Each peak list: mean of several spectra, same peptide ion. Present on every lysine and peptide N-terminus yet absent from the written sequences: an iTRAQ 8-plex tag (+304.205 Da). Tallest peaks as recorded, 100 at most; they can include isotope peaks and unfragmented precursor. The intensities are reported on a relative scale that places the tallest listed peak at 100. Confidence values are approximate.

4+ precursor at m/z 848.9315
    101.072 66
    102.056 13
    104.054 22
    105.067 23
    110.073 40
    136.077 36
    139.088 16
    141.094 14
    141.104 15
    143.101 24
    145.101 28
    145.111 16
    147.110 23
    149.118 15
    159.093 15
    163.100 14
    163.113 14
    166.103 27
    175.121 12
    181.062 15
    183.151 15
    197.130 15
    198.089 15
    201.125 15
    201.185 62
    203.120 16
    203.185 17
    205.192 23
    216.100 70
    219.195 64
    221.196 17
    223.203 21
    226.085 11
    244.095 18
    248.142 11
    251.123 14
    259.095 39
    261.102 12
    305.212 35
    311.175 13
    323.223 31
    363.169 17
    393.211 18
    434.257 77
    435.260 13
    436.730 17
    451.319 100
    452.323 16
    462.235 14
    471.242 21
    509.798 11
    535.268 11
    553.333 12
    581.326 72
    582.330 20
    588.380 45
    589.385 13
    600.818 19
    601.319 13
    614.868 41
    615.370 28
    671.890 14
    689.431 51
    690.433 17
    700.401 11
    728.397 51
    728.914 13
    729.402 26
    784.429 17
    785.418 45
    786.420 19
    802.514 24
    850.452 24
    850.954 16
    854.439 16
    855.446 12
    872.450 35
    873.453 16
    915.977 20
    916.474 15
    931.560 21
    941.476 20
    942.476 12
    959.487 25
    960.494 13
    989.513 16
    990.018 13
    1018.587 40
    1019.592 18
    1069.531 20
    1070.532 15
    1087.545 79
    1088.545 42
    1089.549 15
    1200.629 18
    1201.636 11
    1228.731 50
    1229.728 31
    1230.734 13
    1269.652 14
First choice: EFFGSSQLSQFMDQNNPLSEITHK
Est. probability: 99%
Modifications: only the fixed ones
Share of listed intensity explained: 66%
Bond coverage: 19 of 23
Source protein: DNA-directed RNA polymerase subunit beta (rpoB, P0A8V2)
Fragment matches: 101.072 (Q immonium); 102.056 (E immonium); 104.054 (M immonium); 110.073 (H immonium); 198.089 (internal SQ-H2O); 201.125 (internal LS); 216.100 (internal SQ); 244.095 (internal DQ); 305.212 (cleaved tag); 363.169 (internal SQF); 434.257 (b1); 435.260 (b1 13C); 451.319 (y1); 452.323 (y1 13C); 509.798 (y6²⁺); 553.333 (a2); 581.326 (b2); 582.330 (b2 13C); 588.380 (y2); 589.385 (y2 13C); 614.868 (y8²⁺); 615.370 (y8²⁺ 13C); 671.890 (y9²⁺); 689.431 (y3); 690.433 (y3 13C); 700.401 (a3); 728.397 (b3); 728.914 (y10²⁺); 729.402 (b3 13C); 784.429 (y11-NH3²⁺); 785.418 (b4); 786.420 (b4 13C); 802.514 (y4); 854.439 (b5-H2O); 855.446 (b5-H2O 13C); 872.450 (b5); 873.453 (b5 13C); 915.977 (y13²⁺); 916.474 (y13²⁺ 13C); 931.560 (y5); 941.476 (b6-H2O); 942.476 (b6-H2O 13C); 959.487 (b6); 960.494 (b6 13C); 989.513 (y14²⁺); 990.018 (y14²⁺ 13C); 1018.587 (y6); 1019.592 (y6 13C); 1069.531 (b7-H2O); 1070.532 (b7-H2O 13C); 1087.545 (b7); 1088.545 (b7 13C); 1089.549 (b7 13C2); 1200.629 (b8); 1201.636 (b8 13C); 1228.731 (y8); 1229.728 (y8 13C); 1230.734 (y8 13C2); 1269.652 (b9-H2O)

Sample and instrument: Sample: Escherichia coli. These are HCD spectra.